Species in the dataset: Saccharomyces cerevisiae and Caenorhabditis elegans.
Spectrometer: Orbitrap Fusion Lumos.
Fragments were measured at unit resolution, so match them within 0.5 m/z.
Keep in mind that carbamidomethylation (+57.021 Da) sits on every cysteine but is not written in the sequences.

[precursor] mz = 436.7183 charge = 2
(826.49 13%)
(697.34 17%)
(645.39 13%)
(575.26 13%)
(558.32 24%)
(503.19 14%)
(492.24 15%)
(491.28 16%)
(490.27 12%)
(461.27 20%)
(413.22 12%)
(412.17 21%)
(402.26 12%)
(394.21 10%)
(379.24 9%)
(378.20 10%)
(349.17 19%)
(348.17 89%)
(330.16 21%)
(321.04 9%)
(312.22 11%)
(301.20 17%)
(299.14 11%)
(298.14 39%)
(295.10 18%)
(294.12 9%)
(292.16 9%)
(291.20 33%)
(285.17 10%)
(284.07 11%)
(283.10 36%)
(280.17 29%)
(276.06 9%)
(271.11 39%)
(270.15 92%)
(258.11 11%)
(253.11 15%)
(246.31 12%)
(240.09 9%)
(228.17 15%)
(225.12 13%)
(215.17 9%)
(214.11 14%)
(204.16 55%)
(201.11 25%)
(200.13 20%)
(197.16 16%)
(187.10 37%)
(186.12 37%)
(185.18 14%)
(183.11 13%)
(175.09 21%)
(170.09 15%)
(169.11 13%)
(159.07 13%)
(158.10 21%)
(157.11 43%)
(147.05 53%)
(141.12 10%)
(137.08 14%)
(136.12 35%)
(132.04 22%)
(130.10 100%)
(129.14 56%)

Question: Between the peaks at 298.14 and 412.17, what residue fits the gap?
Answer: That is a gap of 114.03, so it matches asparagine (N) (residue mass 114.04).

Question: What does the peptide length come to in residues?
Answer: A total of 8 residues.

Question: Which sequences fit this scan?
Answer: (-18.01)-EWNLGSGK
Reliability: 99%
Alternative assignments: n/a

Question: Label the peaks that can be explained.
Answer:
- 147.05: y1
- 204.16: y2
- 291.20: y3
- 348.17: y4
- 461.27: y5
- 575.26: y6
- 298.14: b2
- 412.17: b3
- 129.14: y1-18
- 130.10: y1-17
- 186.12: y2-18
- 330.16: y4-18
- 558.32: y6-17
- 280.17: b2-18
- 394.21: b3-18
- 270.15: a2
- 159.07: imm. W